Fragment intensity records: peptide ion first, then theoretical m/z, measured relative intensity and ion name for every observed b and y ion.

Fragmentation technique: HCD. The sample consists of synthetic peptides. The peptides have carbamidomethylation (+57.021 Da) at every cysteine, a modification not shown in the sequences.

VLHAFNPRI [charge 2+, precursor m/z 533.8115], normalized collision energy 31
132.102 20 y1
213.160 40 b2
350.219 200 b3
385.256 40 y3
421.256 60 b4
427.735 999 y7++
468.264 20 b8++
484.277 160 y8++
499.299 40 y4
646.367 210 y5
682.367 20 b6
717.404 460 y6
854.463 200 y7

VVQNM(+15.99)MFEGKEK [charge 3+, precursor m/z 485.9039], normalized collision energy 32
147.113 999 y1
199.144 633 b2
276.155 283 y2
327.203 50 b3
369.195 33 y6++
404.250 100 y3
434.715 33 y7++
441.246 166 b4
461.272 782 y4
508.233 200 y8++
565.254 333 y9++
588.281 666 b5
590.314 616 y5
629.284 433 y10++
678.818 333 y11++
737.383 866 y6
868.423 233 y7
1015.459 183 y8
1129.502 250 y9

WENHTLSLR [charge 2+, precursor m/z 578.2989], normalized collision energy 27
175.119 200 y1
288.203 30 y2
316.129 360 b2
363.716 110 y6++
375.235 180 y3
420.738 999 y7++
430.172 100 b3
485.259 380 y8++
488.319 300 y4
567.231 160 b4
589.367 619 y5
668.279 100 b5
726.426 350 y6
781.363 80 b6
840.469 699 y7
868.395 30 b7
969.511 180 y8
981.479 70 b8

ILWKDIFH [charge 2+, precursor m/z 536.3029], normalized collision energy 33
156.077 959 y1
227.175 280 b2
303.145 420 y2
330.179 20 y5++
416.229 160 y3
423.219 509 y6++
479.761 430 y7++
531.256 559 y4
656.377 210 b5
659.351 719 y5
769.461 90 b6
845.430 999 y6
916.529 50 b7
958.515 230 y7

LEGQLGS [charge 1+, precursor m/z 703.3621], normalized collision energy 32
106.050 20 y1
163.071 60 y2
243.134 989 b2
276.155 200 y3
300.155 230 b3
404.214 40 y4
428.214 999 b4
461.235 60 y5
541.298 260 b5
590.278 40 y6
598.320 50 b6

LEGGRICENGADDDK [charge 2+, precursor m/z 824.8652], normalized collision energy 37
147.113 545 y1
243.134 91 b2
262.140 999 y2
377.167 490 y3
432.173 545 y8++
492.194 291 y4
513.278 200 b5
563.231 91 y5
620.252 200 y6
703.802 254 y13++
734.295 54 y7
768.323 73 y14++
915.435 236 b8
1023.368 54 y9
1029.478 200 b9
1086.500 91 b10
1157.537 182 b11
1272.564 436 b12
1387.591 345 b13
1502.618 164 b14

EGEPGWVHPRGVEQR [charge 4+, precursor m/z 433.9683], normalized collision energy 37
175.119 170 y1
187.071 70 b2
303.178 420 y2
326.846 60 y8+++
372.709 40 y6++
421.236 799 y7++
432.220 10 y3
440.902 30 y11+++
473.253 50 y12+++
489.765 589 y8++
531.289 30 y4
539.299 739 y9++
588.310 130 y5
632.339 300 y10++
660.850 999 y11++
709.376 60 y12++
841.464 30 y7

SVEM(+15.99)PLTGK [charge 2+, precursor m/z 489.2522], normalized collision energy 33
147.113 90 y1
187.108 340 b2
204.134 130 y2
258.163 50 y5++
305.182 370 y3
316.150 130 b3
331.681 20 y6++
396.202 20 y7++
418.266 60 y4
445.736 10 y8++
463.186 30 b4
515.319 999 y5
662.354 170 y6
791.397 400 y7

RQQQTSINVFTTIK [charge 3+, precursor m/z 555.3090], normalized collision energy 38
147.113 809 y1
207.116 270 b3++
260.197 460 y2
271.146 190 b4++
285.167 480 b2
321.670 100 b5++
361.245 330 y3
413.226 929 b3
462.292 490 y4
541.284 659 b4
609.361 729 y5
642.332 350 b5
690.380 60 y12++
708.429 340 y6
729.364 999 b6
822.472 689 y7
842.448 260 b7
935.556 140 y8
956.491 250 b8
1022.588 130 y9

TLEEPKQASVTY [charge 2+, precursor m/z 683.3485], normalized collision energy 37
182.081 999 y1
215.139 709 b2
283.129 969 y2
344.182 190 b3
473.224 120 b4
542.288 40 b10++
698.372 50 b6
826.430 120 b7
893.473 80 y8
897.468 100 b8
984.500 180 b9
1083.568 40 b10

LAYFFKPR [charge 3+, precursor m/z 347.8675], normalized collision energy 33
175.119 320 y1
185.128 50 b2
272.172 450 y2
274.171 60 y4++
347.705 170 y5++
400.267 390 y3
429.237 90 y6++
547.335 999 y4
694.404 959 y5
857.467 40 y6

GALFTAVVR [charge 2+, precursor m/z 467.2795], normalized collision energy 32
129.066 60 b2
175.119 130 y1
242.150 280 b3
274.187 50 y2
346.708 10 y6++
373.256 110 y3
444.293 330 y4
545.341 999 y5
692.409 869 y6
805.493 100 y7